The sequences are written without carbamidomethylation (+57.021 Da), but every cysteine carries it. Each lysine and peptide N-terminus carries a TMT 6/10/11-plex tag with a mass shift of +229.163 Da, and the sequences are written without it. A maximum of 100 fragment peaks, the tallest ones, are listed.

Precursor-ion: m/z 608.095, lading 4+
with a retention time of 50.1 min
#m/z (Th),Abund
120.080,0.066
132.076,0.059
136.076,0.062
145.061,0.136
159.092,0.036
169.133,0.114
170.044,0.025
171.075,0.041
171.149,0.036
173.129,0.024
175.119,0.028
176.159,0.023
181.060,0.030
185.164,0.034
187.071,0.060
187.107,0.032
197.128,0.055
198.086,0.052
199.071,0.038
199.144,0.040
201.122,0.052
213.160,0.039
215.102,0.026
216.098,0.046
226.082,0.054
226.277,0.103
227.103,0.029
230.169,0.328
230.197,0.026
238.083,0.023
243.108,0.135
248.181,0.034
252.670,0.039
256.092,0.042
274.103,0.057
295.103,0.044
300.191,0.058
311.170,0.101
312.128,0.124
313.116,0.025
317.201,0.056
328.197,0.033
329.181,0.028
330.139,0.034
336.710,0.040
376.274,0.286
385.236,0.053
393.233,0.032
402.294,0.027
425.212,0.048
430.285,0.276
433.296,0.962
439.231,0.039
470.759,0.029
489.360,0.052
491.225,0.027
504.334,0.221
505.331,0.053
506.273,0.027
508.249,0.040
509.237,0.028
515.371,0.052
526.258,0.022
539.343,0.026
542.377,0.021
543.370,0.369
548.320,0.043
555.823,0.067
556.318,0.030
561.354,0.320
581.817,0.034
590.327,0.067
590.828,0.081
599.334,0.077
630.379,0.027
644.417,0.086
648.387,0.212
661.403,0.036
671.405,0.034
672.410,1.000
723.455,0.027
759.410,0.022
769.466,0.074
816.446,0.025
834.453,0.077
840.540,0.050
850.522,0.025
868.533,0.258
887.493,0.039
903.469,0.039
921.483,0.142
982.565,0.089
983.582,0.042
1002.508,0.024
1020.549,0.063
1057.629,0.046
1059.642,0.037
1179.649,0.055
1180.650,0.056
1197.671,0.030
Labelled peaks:
| m/z | ion |
|---|---|
| 376.274 | y1 |
| 433.296 | y2 |
| 504.334 | y3 |
| 252.670 | y3++ |
| 561.354 | y4 |
| 648.387 | y5 |
| 834.453 | y7 |
| 921.483 | y8 |
| 1020.549 | y9 |
| 317.201 | b1 |
| 430.285 | b2 |
| 543.370 | b3 |
| 672.410 | b4 |
| 769.466 | b5 |
| 868.533 | b6 |
| 1197.671 | b9 |
| 630.379 | y5-H2O |
| 816.446 | y7-H2O |
| 903.469 | y8-H2O |
| 850.522 | b6-H2O |
| 1179.649 | b9-H2O |
| 402.294 | a2 |
| 515.371 | a3 |
| 644.417 | a4 |
| 840.540 | a6 |
| 145.061 | int. SG |
| 169.133 | int. PV-CO |
| 171.149 | int. VV-CO |
| 173.129 | int. SI-CO |
| 185.164 | int. IV-CO |
| 187.071 | int. GE |
| 187.107 | int. VS |
| 197.128 | int. PV |
| 198.086 | int. QS-H2O |
| 199.144 | int. VV |
| 201.122 | int. SI |
| 213.160 | int. IV |
| 216.098 | int. QS |
| 227.103 | int. EP |
| 243.108 | int. NQ |
| 256.092 | int. SGE-H2O |
| 274.103 | int. SGE |
| 300.191 | int. SIV |
| 311.170 | int. PVN |
| 312.128 | int. NQS-H2O |
| 329.181 | int. QSI |
| 330.139 | int. NQS |
| 439.231 | int. PVNQ |
| 526.258 | int. PVNQS |
| 230.169 | whole tag |
| 1180.650 | b9-H2O isotope |
Potential peptides:
#1 SLIEPVNQSIVVSGESGAGK (near certain)
Calculated mass: 2428.3579 Da
Backbone bonds with an ion: 15 of 19
From protein: Unconventional myosin-XIX (MYO19, Q96H55)
Protein positions: 119-138
Taxon: Homo sapiens

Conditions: Biological source: Homo sapiens. Recorded for this sample: strain: SaOS-2; material: osteosarcoma cells; tmt mix: MST4 overexpression and empty vector control, three replicates each. The peptides come from proteins digested with trypsin. Spectra from Orbitrap Fusion, fragmentation method HCD.